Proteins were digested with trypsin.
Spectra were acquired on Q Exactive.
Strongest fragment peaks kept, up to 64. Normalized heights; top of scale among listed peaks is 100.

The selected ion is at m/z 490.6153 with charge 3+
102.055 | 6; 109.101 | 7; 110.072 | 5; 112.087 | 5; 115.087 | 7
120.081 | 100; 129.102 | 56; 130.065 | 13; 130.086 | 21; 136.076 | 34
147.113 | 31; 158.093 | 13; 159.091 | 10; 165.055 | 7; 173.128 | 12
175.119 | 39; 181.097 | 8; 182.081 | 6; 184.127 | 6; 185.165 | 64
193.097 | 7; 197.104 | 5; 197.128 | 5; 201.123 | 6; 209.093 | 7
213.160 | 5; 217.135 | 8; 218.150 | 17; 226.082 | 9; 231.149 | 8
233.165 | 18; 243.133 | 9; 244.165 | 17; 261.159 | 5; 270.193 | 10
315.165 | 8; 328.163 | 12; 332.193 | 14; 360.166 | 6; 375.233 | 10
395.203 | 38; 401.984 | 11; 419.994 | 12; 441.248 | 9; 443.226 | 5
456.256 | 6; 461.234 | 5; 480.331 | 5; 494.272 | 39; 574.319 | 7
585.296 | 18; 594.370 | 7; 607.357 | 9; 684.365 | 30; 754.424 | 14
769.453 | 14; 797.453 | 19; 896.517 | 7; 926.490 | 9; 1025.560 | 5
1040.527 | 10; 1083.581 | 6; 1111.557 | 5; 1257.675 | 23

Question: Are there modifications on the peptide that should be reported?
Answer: The answer is no.

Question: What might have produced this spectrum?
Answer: LVGRIEEVIENAK, confident, 99%

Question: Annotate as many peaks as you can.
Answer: 147.113 (y1); 218.150 (y2); 332.193 (y3); 461.234 (y4); 574.319 (y5); 1257.675 (y11); 213.160 (b2); 797.453 (b7); 896.517 (b8); 129.102 (y1-H2O); 130.086 (y1-NH3); 201.123 (y2-NH3); 315.165 (y3-NH3); 443.226 (y4-H2O); 185.165 (a2); 769.453 (a7); 456.256 (GRIE internal); 102.055 (E immonium); 112.087 (R-NH3 immonium)

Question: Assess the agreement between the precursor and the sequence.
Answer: A theoretical m/z of 490.6156 puts the error at -0.6 ppm.

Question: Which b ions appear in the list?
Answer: b2, b7 and b8.